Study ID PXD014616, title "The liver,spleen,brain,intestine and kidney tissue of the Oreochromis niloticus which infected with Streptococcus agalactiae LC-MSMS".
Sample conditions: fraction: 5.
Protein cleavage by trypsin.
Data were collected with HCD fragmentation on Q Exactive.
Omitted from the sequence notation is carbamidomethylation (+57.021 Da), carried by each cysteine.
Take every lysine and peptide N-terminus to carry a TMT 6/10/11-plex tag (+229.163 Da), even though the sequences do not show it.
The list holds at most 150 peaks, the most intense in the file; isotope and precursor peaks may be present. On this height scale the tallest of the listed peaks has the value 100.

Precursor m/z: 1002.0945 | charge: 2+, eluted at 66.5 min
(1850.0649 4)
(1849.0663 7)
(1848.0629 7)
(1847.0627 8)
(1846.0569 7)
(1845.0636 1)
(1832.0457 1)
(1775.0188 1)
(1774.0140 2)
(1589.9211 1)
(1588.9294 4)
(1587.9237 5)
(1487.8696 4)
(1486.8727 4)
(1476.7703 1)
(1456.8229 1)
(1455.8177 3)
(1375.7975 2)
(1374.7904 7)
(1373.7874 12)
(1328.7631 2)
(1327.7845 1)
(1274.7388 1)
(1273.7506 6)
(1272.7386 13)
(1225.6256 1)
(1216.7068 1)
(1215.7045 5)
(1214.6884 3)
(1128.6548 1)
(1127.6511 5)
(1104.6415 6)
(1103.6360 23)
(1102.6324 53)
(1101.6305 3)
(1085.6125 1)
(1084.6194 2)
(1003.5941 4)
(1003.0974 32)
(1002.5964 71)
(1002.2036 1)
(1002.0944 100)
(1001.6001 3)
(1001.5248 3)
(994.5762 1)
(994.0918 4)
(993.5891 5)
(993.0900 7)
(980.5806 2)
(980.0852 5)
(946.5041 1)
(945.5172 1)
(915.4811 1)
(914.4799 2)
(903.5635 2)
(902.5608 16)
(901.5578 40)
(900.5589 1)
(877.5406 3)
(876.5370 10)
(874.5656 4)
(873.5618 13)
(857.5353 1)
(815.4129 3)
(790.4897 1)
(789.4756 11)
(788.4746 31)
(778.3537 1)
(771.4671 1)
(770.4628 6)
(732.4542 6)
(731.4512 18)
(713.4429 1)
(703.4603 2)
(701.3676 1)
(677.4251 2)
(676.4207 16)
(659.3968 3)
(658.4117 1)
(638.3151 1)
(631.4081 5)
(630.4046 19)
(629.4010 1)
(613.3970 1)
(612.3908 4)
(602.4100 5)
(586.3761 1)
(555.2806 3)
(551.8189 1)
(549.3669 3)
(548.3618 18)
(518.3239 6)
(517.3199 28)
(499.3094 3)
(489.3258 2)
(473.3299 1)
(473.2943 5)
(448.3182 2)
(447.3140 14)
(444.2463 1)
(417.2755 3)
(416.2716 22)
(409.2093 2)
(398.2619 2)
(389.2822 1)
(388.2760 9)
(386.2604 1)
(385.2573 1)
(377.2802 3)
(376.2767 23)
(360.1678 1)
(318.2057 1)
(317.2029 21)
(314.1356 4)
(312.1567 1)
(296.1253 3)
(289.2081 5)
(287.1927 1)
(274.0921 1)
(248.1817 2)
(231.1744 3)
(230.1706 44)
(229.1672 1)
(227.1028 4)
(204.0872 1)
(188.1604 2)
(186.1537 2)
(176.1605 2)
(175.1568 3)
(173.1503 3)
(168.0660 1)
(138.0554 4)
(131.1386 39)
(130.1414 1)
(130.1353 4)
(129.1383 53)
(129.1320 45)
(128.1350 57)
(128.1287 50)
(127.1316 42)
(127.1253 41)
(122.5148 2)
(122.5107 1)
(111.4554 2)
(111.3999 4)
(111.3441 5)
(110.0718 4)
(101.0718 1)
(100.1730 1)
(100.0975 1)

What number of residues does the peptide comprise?
Residue count: 15.

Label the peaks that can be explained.
ion	m/z
y1 +K	376.2767
y2 +A	447.3140
y3 +T	548.3618
y4 +Q	676.4207
y6 +SI	876.5370
y8 +PE	1102.6324
y8++	551.8189
y10 +GL	1272.7386
y11 +T	1373.7874
y12 +L	1486.8727
y13 +T	1587.9237
b1 +S	317.2029
b2 +V	416.2716
b3 +T	517.3199
b4 +L	630.4046
b5 +T	731.4512
b6 +G	788.4746
b7 +L	901.5578
b9 +PE	1127.6511
b10 +S	1214.6884
b12 +IQ	1455.8177
y4-H2O	658.4117
y4-NH3	659.3968
y8-H2O	1084.6194
b2-H2O	398.2619
b3-H2O	499.3094
b4-H2O	612.3908
b5-H2O	713.4429
b6-H2O	770.4628
a1	289.2081
a2	388.2760
a3	489.3258
a4	602.4100
a5	703.4603
a7	873.5618
p-H2O++	993.0900
p++	1002.0944
internal PE	227.1028
internal PES-H2O	296.1253
internal PES	314.1356
internal PESIQ	555.2806
imm Q	101.0718
tag ion	230.1706
reporter ion	127.1253
reporter ion	127.1316
reporter ion	128.1287
reporter ion	128.1350
reporter ion	129.1320
reporter ion	129.1383
reporter ion	130.1353
reporter ion	130.1414
reporter ion	131.1386
tag ion isotope	231.1744
b1 isotope	318.2057
y1 isotope	377.2802
a2 isotope	389.2822
b2 isotope	417.2755
y2 isotope	448.3182
b3 isotope	518.3239
y3 isotope	549.3669
b4-H2O isotope	613.3970
b4 isotope	631.4081
y4 isotope	677.4251
b5 isotope	732.4542
b6-H2O isotope	771.4671
b6 isotope	789.4756
a7 isotope	874.5656
y6 isotope	877.5406
b7 isotope	902.5608
b7 2nd isotope	903.5635
p-H2O++ isotope	993.5891
p-H2O++ 2nd isotope	994.0918
p++ isotope	1002.5964
p++ 2nd isotope	1003.0974
p++ 3rd isotope	1003.5941
y8 isotope	1103.6360
y8 2nd isotope	1104.6415
b9 isotope	1128.6548
y10 isotope	1273.7506
y11 isotope	1374.7904
y11 2nd isotope	1375.7975
b12 isotope	1456.8229
y12 isotope	1487.8696
y13 isotope	1588.9294
y13 2nd isotope	1589.9211

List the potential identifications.
SVTLTGLPESIQTAK
Assignment confidence: 0.99

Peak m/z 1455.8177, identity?
m/z 1455.8177 is identified as b12, representing the first 12 residues (SVTLTGLPESIQ), charge 1+.

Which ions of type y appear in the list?
y1, y2, y3, y4, y6, y8, y10, y11, y12 and y13.

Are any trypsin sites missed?
The peptide contains none.